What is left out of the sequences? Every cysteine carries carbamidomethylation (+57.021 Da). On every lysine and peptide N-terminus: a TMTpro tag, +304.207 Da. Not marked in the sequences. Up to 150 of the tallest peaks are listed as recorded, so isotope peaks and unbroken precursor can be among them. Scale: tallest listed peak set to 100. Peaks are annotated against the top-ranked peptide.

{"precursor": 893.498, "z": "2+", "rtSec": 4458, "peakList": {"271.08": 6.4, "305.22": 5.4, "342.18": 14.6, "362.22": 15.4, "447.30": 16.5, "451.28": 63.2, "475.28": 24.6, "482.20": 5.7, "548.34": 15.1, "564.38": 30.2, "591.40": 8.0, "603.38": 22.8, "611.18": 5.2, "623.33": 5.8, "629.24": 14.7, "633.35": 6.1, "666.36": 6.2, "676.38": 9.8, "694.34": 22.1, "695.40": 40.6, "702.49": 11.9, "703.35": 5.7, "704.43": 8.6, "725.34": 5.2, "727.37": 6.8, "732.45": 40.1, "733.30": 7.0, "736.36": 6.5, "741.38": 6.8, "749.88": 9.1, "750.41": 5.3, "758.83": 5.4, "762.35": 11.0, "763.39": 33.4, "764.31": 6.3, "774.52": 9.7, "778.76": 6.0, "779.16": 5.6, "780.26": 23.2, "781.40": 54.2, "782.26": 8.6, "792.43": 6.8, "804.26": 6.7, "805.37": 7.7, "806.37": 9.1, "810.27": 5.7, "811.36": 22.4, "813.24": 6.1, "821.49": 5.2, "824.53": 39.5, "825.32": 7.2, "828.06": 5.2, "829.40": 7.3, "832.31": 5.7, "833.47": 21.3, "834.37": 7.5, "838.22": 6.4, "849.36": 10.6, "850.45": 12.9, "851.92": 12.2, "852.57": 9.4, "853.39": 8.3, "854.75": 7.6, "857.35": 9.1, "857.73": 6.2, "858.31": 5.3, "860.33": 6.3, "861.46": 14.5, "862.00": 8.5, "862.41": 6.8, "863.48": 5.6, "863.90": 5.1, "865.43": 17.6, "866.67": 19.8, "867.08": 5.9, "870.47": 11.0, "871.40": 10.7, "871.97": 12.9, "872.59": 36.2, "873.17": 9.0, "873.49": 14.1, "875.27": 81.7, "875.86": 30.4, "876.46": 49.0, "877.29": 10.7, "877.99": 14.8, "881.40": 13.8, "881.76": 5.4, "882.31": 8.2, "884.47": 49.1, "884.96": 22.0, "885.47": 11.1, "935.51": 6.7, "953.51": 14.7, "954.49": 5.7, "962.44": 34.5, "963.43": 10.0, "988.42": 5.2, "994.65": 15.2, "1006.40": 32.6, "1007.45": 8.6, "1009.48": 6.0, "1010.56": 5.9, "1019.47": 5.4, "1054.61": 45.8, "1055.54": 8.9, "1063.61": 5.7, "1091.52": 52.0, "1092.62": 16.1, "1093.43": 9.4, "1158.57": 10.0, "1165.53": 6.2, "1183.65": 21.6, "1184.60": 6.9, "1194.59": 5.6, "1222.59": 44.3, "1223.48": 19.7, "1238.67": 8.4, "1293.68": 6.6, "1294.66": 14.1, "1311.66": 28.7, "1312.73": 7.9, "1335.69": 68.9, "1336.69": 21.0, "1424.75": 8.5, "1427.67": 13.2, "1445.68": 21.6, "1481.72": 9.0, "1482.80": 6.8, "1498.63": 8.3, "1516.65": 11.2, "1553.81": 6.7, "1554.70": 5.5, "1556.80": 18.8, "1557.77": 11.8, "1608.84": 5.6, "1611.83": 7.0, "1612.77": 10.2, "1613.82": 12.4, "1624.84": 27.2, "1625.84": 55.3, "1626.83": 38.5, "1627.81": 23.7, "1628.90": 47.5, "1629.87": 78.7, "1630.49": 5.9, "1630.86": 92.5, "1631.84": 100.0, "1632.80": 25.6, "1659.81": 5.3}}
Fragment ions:
| m/z | ion |
|---|---|
| 451.28 | y1 |
| 564.38 | y2 |
| 695.40 | y3 |
| 824.53 | y4 |
| 953.51 | y5 |
| 1054.61 | y6 |
| 1183.65 | y7 |
| 1311.66 | y8 |
| 1424.75 | y9 |
| 362.22 | b1 |
| 475.28 | b2 |
| 603.38 | b3 |
| 732.45 | b4 |
| 833.47 | b5 |
| 962.44 | b6 |
| 1091.52 | b7 |
| 1222.59 | b8 |
| 1335.69 | b9 |
| 935.51 | y5-H2O |
| 1165.53 | y7-H2O |
| 1293.68 | y8-H2O |
| 1294.66 | y8-NH3 |
| 447.30 | a2 |
| 704.43 | a4 |
| 1194.59 | a8 |
| 884.47 | precursor-H2O^2 |
| 733.30 | b4 M+1 |
| 834.37 | b5 M+1 |
| 954.49 | y5 M+1 |
| 963.43 | b6 M+1 |
| 1055.54 | y6 M+1 |
| 1092.62 | b7 M+1 |
| 1184.60 | y7 M+1 |
| 1223.48 | b8 M+1 |
| 1312.73 | y8 M+1 |
| 1336.69 | b9 M+1 |
Interpretation: GIQETEEMLK, secure, 99%
Mods: only the fixed ones
Chemical formula: C65[13C]14H134N14[15N]4O25S
Calculated mass: 1784.9839 Da
From protein: Mitochondrial ubiquitin ligase activator of NFKB 1 (MUL1, Q969V5)
Position in protein: 181-190
Organism: Homo sapiens
Measured neutral mass: 1784.981 Da
Order taken from the database: none

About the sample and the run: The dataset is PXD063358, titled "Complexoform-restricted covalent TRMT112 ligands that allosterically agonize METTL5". The sample under study is from Homo sapiens. Experimental condition: strain: Ramos; material: cells; extract: streptavidin enrichment of probe-labelled proteins (protein-directed ABPP); method: TMT multiplex, MS3, Orbitrap; multiplexed conditions: DMSO or competitors FWG-1A, FWG-1B, FWG-2A, FWG-2B (50 µM, 3 h) followed by alkyne probes FWG-3A, FWG-3B, FWG-4A, FWG-4B (10 µM, 1 h); fraction: 05. Protease used: trypsin. Note that fragmentation was by CID. Fragment m/z values are accurate only to about 0.5.